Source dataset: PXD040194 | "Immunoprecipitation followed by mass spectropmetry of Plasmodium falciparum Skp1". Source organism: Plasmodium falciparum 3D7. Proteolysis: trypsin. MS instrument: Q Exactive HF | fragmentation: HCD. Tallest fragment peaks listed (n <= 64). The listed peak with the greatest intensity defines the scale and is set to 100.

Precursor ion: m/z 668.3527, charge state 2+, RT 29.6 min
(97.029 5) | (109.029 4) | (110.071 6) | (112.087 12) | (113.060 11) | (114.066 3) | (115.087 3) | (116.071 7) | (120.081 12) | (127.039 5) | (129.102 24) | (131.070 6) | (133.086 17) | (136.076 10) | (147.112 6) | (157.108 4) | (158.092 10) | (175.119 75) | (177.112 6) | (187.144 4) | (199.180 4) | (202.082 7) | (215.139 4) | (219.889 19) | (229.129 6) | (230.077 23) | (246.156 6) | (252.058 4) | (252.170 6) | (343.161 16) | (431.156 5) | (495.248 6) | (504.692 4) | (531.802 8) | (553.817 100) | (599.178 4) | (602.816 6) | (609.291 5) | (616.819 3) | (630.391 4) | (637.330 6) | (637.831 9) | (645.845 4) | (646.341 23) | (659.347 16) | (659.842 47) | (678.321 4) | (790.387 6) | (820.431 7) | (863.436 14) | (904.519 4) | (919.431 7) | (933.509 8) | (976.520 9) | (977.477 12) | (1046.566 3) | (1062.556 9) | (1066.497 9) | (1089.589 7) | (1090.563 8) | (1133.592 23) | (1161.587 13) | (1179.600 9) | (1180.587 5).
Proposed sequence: no peptide assigned
Precursor neutral mass: 1334.691 Da